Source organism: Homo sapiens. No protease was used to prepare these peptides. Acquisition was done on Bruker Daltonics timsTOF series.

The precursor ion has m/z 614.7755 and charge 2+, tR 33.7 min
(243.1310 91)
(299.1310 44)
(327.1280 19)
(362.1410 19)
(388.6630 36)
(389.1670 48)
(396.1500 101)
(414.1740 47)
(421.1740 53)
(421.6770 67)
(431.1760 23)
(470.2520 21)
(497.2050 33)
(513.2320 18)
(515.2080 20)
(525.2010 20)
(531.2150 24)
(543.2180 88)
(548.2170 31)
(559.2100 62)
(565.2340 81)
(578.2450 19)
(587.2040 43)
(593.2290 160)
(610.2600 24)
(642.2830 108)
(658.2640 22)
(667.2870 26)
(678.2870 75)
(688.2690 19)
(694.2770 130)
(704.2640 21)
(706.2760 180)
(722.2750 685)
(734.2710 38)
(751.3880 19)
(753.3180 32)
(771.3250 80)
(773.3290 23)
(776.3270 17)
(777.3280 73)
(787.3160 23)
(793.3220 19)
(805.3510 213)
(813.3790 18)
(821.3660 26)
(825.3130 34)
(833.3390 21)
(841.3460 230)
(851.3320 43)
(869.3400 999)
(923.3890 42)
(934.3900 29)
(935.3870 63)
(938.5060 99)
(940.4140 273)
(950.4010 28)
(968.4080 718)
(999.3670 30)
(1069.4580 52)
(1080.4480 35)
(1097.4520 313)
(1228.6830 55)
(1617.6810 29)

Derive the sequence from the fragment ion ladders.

Precursor m/z 614.7755, charge 2+, neutral mass 1227.536 Da.

b series, read from the N-terminus, starting from a proton (1.007):
b2 327.1280: +326.1207 = possibly Y + Y
b4 593.2290: +266.1010 = a mass that would fit E + H
b5 722.2750: +129.0460 = E
b6 869.3400: +147.0650 = F
b7 968.4080: +99.0680 = V
b8 1097.4520: +129.0440 = E
Gap between the last b ion and the whole peptide (MH+, less water): 113.08 = L/I

These steps get as far as (326.1207 Da)(266.1010 Da)EFVEL, leaving the gaps open. L = Leu or Ile.

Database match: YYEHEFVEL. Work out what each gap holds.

326.1207 Da is YY, whose residues add up to 326.127.
266.1010 Da is EH, whose residues add up to 266.102.
The whole peptide comes to 1227.545 Da, against 1227.536 measured.

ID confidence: 99%
Interpreted peaks:
243.1310  y2-H2O
299.1310  a2
327.1280  b2
396.1500  internal-EHE
414.1740  internal-HEF
543.2180  internal-EHEF
559.2100  internal-YEHE
565.2340  a4
593.2290  b4
694.2770  a5
704.2640  b5-H2O
722.2750  b5
841.3460  a6
851.3320  b6-H2O
869.3400  b6
940.4140  a7
950.4010  b7-H2O
968.4080  b7
1069.4580  a8
1097.4520  b8